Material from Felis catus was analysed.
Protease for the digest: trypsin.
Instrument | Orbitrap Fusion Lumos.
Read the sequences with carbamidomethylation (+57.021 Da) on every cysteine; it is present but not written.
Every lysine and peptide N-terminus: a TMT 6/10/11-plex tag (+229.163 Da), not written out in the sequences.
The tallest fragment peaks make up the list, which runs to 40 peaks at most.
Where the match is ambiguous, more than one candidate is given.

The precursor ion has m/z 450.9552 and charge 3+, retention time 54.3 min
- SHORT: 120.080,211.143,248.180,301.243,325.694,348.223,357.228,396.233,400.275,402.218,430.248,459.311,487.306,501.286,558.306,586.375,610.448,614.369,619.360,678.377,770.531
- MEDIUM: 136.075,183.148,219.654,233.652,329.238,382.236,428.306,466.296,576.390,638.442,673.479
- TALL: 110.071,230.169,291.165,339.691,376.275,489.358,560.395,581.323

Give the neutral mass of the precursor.
By the relation M = (m/z − 1.00728) × 3, M is 1349.844 Da.

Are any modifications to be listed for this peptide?
None to report.

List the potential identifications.
VHDPLALK
Confidence in the match: 99%
Also possible: -

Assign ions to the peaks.
mz,ion
581.323,b3
560.395,y3
376.275,y1
291.165,b3 2+
489.358,y2
110.071,H immonium
339.691,b4 2+
230.169,whole tag
233.652,b2 2+
329.238,b1
183.148,int(PL-CO)
673.479,y4
466.296,b2
396.233,b5 2+
301.243,a1
678.377,b4
770.531,y5
211.143,int(PL)

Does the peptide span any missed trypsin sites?
Zero missed sites.

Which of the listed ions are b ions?
b1, b2, b3, b4 and b5.

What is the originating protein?
2-amino-3-carboxymuconate-6-semialdehyde decarboxylase (ACMSD, A0ABI7Y5Y0), residues 268 to 275.

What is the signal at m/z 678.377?
The ion at m/z 678.377 is b4, corresponding to the first 4 residues (VHDP), charge 1+.